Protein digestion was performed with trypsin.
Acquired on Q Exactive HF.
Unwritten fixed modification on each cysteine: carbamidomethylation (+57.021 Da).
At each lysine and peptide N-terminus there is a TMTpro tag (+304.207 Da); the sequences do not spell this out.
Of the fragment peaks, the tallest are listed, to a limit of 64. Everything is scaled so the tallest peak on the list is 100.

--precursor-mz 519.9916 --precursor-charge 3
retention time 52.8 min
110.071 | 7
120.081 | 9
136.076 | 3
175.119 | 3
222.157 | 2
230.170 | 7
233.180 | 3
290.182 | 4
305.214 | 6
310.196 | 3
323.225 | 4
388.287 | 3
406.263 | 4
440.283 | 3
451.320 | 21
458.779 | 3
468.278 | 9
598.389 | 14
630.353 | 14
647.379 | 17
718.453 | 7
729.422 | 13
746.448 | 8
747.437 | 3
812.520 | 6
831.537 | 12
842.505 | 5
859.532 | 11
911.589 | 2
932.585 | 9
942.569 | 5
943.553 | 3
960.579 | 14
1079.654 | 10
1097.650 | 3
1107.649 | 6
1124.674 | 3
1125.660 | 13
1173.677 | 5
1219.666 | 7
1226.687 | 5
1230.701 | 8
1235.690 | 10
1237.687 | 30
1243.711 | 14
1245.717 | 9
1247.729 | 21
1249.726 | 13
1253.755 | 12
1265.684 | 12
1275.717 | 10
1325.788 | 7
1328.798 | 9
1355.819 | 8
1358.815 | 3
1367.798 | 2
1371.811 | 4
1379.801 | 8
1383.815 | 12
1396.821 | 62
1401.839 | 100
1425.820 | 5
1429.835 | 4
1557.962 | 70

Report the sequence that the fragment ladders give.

Precursor m/z = 519.9916, charge = 3+, neutral mass = 1556.953 Da.

Reading the y ions from the C-terminus, with water plus a proton (19.018) as the start:
y1 451.320: +432.302 = K(+304.21)
y2 598.389: +147.069 = F
y4 812.520: +214.131 = a gap, perhaps L/I + T
y5 911.589: +99.069 = V
y(n) 1097.650: +186.061 = a gap, perhaps W, or A + D, or E + G
Remaining mass between the last y ion and MH+: 460.31 = R with the terminal +304.21

Here is the b series, read from the N-terminus and starting from a proton (1.007):
b(n) 647.379: +646.372 = a gap, perhaps R + W, after taking off the terminal +304.21
b(n) 746.448: +99.069 = V
b(n) 859.532: +113.084 = L/I
b(n) 960.579: +101.047 = T
b(n) 1107.649: +147.070 = F
The whole peptide (MH+ - H2O) lies 432.30 above the last b ion, matching K(+304.21)

The steps fix R[186.061 Da]VLTFK, where a mass stands for residues that they leave open. Each L may be isoleucine.

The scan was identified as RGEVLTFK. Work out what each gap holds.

- GE: calculated 186.064, observed 186.061
Total: 1556.954 Da calculated, 1556.953 Da from the precursor.

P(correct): 99%
Fragment matches: {"451.320": "y(1)", "598.389": "y(2)", "812.520": "y(4)", "911.589": "y(5)", "1097.650": "y(7)", "647.379": "b(3)", "746.448": "b(4)", "859.532": "b(5)", "960.579": "b(6)", "1107.649": "b(7)", "630.353": "b(3)-NH3", "729.422": "b(4)-NH3", "842.505": "b(5)-NH3", "942.569": "b(6)-H2O", "943.553": "b(6)-NH3", "718.453": "a(4)", "831.537": "a(5)", "932.585": "a(6)", "1079.654": "a(7)", "1557.962": "precursor", "120.081": "imm. F", "305.214": "tag ion"}